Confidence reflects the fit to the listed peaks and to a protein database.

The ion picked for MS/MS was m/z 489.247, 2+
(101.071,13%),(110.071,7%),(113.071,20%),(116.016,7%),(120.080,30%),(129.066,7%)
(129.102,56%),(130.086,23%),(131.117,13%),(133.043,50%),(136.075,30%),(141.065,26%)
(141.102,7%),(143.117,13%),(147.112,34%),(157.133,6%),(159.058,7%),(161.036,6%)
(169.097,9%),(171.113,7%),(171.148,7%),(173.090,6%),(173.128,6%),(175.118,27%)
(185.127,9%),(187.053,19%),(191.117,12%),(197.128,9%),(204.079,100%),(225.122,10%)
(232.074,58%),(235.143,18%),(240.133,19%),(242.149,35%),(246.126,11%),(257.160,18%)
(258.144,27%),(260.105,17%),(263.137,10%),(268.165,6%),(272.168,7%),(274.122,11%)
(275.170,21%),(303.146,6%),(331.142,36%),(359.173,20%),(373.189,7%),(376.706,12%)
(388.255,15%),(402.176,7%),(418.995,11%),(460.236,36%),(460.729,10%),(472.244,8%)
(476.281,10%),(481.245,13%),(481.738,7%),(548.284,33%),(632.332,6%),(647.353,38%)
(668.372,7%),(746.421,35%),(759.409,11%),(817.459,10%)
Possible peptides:
1. C(cam)AVVC(cam)IQK: 0.99
Explained intensity: 59%
Source protein: ATP-binding cassette sub-family E member 1 (ABCE1, P61221)
Residues: 227-234
Peak assignments: Q immonium at 101.071, y1-H2O at 129.102, y1-NH3 at 130.086, a1 at 133.043, int(AV-CO) at 143.117, y1 at 147.112, int(AV) at 171.113, a2 at 204.079, b2 at 232.074, int(IQ) at 242.149, int(C(cam)I-CO) at 246.126, y2-H2O at 257.160, y2-NH3 at 258.144, int(VC(cam)) at 260.105, int(C(cam)I) at 274.122, y2 at 275.170, a3 at 303.146, b3 at 331.142, int(VVC(cam)) at 359.173, int(VC(cam)I) at 373.189, y3 at 388.255, y4 at 548.284, y5 at 647.353, y6 at 746.421, y7 at 817.459

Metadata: Sample species: Homo sapiens. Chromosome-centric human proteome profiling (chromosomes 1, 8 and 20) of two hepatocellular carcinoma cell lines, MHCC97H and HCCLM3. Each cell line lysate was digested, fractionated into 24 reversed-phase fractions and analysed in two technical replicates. Conditions of this sample: run type: fraction series; strain: HCCLM3; material: cells; health: hepatocellular carcinoma; method: Q Exactive, data-dependent LC-MS/MS. Peptide fragmentation: HCD.